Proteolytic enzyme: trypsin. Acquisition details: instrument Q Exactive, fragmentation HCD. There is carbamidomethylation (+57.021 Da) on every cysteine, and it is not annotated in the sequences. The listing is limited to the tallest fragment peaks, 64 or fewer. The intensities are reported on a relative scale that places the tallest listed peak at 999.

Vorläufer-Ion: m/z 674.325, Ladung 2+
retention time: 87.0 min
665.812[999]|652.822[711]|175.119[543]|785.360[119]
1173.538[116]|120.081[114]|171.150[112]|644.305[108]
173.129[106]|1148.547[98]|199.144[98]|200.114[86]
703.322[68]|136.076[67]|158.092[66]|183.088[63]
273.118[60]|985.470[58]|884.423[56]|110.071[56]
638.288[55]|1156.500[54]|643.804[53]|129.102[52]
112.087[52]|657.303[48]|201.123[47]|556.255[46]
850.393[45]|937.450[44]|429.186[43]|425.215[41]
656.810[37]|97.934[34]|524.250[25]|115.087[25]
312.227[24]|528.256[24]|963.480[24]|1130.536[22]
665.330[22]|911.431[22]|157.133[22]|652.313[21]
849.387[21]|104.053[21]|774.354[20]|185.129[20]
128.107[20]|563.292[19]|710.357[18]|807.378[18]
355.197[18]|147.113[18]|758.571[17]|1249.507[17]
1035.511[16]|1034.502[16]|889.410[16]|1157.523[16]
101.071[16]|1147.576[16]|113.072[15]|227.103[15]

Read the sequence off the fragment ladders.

Since the precursor at m/z 674.325 has charge 2+, its neutral mass is 1346.635 Da.

The y ladder begins at 19.018 (water plus a proton) and is read from the C-terminus:
y1 175.119: +156.101 = R
y? 524.250: +349.131 = a gap consistent with W + Y
y? 638.288: +114.038 = N
y? 785.360: +147.072 = F
y? 884.423: +99.063 = V
y? 985.470: +101.047 = T
y? 1148.547: +163.077 = Y
Beyond the last y ion, up to the whole peptide (MH+): 199.10 = a gap consistent with A + Q

Series: b; read from: N-terminus; start: a proton (1.007):
b? 200.114: +199.107 = a gap consistent with A + Q
b? 563.292: +363.178 = residues left unassigned
b? 710.357: +147.065 = F
b? 911.431: +201.074 = a gap consistent with N + S
b? 1173.538: +262.107 = a gap consistent with D + F
The whole peptide (MH+ - H2O) lies 156.09 above the last b ion, matching R

Given the precursor mass, the b ion at 911.431 and the y ion at 524.250 break bonds that are 87.03 apart: S

Result: [gap 199.107]YTVFNS[gap 262.107]R, incomplete where a mass is shown.

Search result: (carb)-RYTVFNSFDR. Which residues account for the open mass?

The gap of 199.107 is (carb)-R, calculated 199.107.
The gap of 262.107 is FD, calculated 262.095.
Peptide mass: 1346.637 Da (calculated).

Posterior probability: 85%
Labelled peaks: parent-NH3^2 (665.812) | y1 (175.119) | y6 (785.360) | b9 (1173.538) | imm(F) (120.081) | internal TV-CO (173.129) | y9 (1148.547) | b1 (200.114) | imm(Y) (136.076) | y1-NH3 (158.092) | y2-NH3 (273.118) | y8 (985.470) | y7 (884.423) | y5 (638.288) | b9-NH3 (1156.500) | imm(R-NH3) (112.087) | internal TV (201.123) | y4 (524.250) | y9-H2O (1130.536) | parent-H2O^2 (665.330) | b7 (911.431) | b4 (563.292) | b5 (710.357) | b6-NH3 (807.378)